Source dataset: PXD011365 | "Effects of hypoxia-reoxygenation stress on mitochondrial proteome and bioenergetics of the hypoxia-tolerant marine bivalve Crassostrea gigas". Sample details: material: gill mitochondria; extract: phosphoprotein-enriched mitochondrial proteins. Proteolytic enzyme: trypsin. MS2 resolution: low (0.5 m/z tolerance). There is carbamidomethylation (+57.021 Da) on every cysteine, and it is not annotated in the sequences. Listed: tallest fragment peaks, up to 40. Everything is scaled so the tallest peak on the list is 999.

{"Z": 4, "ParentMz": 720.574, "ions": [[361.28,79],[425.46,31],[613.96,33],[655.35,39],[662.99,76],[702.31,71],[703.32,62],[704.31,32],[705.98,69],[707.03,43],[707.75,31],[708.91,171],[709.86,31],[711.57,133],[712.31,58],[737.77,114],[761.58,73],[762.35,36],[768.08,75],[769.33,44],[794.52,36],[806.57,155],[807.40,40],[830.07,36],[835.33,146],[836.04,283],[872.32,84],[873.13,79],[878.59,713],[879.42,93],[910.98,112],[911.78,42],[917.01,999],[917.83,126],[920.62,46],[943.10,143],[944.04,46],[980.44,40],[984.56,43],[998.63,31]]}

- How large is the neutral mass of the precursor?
  First m/z − 1.00728, then × 4: 2878.267 Da.

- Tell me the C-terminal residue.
  Residue: arginine (R).

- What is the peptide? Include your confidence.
    MDESDEWFEEKQNQVESLETHLR | 0.99

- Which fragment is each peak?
  425.46: y3; 655.35: y5; 806.57: y19+++; 878.59: y21+++; 917.01: y22+++; 920.62: y15++; 984.56: y8

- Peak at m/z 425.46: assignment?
  The annotation at m/z 425.46 is y3, which stands for the last 3 residues (HLR), charge 1+.

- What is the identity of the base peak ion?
  m/z 917.01, ion y22+++, the last 22 residues (DESDEWFEEKQNQVESLETHLR), charge 3+.